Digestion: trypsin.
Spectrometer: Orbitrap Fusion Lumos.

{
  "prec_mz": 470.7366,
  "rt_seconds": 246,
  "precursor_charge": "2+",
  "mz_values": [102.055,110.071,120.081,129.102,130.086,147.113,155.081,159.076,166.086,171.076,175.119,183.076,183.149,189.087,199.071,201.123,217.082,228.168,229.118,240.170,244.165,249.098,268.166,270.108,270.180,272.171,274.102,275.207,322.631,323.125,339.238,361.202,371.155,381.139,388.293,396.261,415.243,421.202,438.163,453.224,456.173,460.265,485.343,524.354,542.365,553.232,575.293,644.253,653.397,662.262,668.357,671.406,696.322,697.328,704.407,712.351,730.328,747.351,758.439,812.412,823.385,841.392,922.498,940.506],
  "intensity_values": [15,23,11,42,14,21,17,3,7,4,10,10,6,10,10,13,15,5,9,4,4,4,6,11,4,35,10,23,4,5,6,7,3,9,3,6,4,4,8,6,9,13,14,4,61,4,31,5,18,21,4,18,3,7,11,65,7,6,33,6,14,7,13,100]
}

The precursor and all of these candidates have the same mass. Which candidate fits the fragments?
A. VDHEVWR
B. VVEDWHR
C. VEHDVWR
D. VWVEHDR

C fits best. b and y ions matched to peaks: 5 for A, 3 for B, 8 for C and 3 for D.

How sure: 99%
Annotation:
102.06,immonium E
110.07,immonium H
175.12,y1
201.12,a2
229.12,b2
361.20,y2
421.20,y6^2+
460.27,y3
575.29,y4
712.35,y5
823.39,y6-H2O
841.39,y6